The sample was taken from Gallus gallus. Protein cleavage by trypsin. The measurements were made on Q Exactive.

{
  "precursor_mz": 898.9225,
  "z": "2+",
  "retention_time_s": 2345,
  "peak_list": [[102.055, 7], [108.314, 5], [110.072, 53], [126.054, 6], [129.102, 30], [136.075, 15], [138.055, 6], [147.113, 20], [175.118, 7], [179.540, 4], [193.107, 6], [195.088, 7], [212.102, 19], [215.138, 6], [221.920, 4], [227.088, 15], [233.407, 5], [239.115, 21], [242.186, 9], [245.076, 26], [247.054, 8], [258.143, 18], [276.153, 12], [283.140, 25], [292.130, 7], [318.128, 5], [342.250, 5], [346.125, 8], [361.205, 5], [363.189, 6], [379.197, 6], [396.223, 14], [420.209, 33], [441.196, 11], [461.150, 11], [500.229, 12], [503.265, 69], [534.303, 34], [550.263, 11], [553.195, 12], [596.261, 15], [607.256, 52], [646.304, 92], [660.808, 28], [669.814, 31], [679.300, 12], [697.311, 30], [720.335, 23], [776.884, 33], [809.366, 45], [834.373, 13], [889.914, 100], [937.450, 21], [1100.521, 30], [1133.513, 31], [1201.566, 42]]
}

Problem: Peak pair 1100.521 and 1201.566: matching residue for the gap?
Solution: The step is 101.045; threonine (T) has residue mass 101.048 and matches it.

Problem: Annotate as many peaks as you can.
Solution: y1 147.113 | y2 276.153 | y3 363.189 | y4 420.209 | y6 646.304 | y7 809.366 | y8 937.450 | y9 1100.521 | y10 1201.566 | y11++ 669.814 | y12++ 720.335 | y13++ 776.884 | b2 245.076 | b5 596.261 | b6 697.311 | y1-H2O 129.102 | y2-H2O 258.143 | y11-H2O++ 660.808 | b4-H2O 441.196 | b6-H2O 679.300 | b9-H2O 1133.513 | a1 102.055 | parent-H2O++ 889.914 | internal IT 215.138 | internal TH 239.115 | Imm-H 110.072 | Imm-Y 136.075

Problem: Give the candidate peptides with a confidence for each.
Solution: EDITHTYKYPEGSEK (prob. 99%)